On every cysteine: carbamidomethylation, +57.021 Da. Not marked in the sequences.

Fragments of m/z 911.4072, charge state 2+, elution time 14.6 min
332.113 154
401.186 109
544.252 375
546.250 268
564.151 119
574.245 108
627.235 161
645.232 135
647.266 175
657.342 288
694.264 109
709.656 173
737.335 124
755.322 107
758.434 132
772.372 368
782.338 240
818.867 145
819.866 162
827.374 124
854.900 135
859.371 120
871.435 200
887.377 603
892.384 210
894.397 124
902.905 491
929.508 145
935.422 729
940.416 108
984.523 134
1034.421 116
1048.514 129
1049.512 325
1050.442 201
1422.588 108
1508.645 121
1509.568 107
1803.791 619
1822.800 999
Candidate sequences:
1) NAQSDEELYDIM(+15.99)IHQ, probability 0.98
Modifications: oxidation on M12; Chemical formula: C76H116N20O30S; Theoretical neutral mass: 1820.7887 Da; Mass error: +6.1 ppm; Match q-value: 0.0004
Matched peaks:
544.252 y4
627.235 b6-H2O
657.342 y5
772.372 y6
818.867 y13²⁺
871.435 y7-CH4SO
887.377 b8
902.905 precursor-NH3²⁺
935.422 y7
984.523 y8-CH4SO
1048.514 y8
1050.442 b9
1508.645 y12

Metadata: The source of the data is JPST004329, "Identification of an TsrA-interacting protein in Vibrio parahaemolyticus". TsrA-His6 immobilised on Ni-NTA beads and incubated with V. parahaemolyticus lysate; bound proteins separated by SDS-PAGE, Coomassie stained, ~17 kDa band excised for LC-MS/MS protein identification. The sample: organism: Vibrio parahaemolyticus; strain: RIMD2210633. enzyme=trypsin.